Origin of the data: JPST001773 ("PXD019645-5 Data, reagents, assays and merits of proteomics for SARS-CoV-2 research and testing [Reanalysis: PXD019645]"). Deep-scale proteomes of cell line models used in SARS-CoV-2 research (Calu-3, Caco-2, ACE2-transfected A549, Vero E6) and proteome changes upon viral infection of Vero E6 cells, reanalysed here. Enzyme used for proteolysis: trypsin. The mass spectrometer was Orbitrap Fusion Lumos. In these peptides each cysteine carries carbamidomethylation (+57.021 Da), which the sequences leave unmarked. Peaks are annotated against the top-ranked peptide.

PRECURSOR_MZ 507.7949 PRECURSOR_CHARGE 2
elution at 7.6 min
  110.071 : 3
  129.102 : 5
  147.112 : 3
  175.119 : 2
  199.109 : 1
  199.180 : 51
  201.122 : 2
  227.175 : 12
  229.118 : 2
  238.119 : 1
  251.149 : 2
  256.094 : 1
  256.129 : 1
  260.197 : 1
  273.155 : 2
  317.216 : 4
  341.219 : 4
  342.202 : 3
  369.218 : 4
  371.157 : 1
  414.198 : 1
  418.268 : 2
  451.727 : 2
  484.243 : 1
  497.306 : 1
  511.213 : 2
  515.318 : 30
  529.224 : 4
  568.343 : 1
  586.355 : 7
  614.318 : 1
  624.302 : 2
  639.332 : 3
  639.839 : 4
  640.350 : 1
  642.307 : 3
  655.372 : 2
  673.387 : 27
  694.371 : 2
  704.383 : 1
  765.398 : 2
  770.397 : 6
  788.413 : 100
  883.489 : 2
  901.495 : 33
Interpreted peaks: y1 +K 147.112, y2 +I 260.197, y3 +G 317.216, y4 +T 418.268, y5 +P 515.318, y6 +A 586.355, y7 +S 673.387, y8 +D 788.413, y9 +L 901.495, b2 +IL 227.175, b3 +D 342.202, y1-H2O 129.102, y5-H2O 497.306, y6-H2O 568.343, y7-H2O 655.372, y8-H2O 770.397, y9-H2O 883.489, a2 199.180, int PT 199.109, int LD-CO 201.122, int LD 229.118, int SAP-H2O 238.119, int SAP 256.129, int DSAP 371.157
Proposed peptide: ILDSAPTGIK (99%)
Formula: C45H79N11O15; Error: -0.5 ppm; Residues whose order the peaks leave open: none